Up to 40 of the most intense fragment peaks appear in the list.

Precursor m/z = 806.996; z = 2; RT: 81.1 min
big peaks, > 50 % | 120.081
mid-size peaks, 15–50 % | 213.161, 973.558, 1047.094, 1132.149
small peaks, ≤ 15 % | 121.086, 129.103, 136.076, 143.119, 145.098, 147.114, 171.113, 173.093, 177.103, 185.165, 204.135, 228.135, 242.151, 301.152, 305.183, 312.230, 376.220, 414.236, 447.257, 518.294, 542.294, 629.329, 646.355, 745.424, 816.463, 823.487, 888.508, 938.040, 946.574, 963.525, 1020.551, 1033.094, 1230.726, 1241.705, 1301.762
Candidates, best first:
1) VLVAGGGIGGLVFALAAK (90%)
Monoisotopic mass: 1611.9712 Da; Backbone bonds with an ion: 5 of 17; Order taken from the database: V1-L2, G5-I8, G9-A17
Labelled peaks: 120.081 [imm. F]; 213.161 [b2+]; 946.574 [y10+]; 185.165 [a2+]; 1230.726 [y14+]; 1301.762 [y15+]; 129.103 [y1-H2O+]; 312.230 [b3+]; 228.135 [internal VAG]; 121.086 [imm. F isotope]; 147.114 [y1+]
Another precursor seems to contribute: TAQLQLAEIKHARLAMVAFLGFAVQAAATGK (4+), giving 173.093 [b2+]; 204.135 [y2+]; 301.152 [b3+]; 305.183 [y3+]; 376.220 [y4+]; 414.236 [b4+]; 447.257 [y5+]; 518.294 [y6+]; 542.294 [b5+]; 646.355 [y7+]; 745.424 [y8+]; 816.463 [y9+]; 963.525 [y10+]; 1020.551 [y11+]

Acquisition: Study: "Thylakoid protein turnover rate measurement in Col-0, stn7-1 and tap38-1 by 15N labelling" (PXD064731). Derived from Arabidopsis thaliana. The sample: strain: Col-0; genotype: wild type; treatment: 15N metabolic labelling. Proteins were cut into peptides with trypsin. Spectra from Orbitrap Exploris 240, fragmentation method HCD.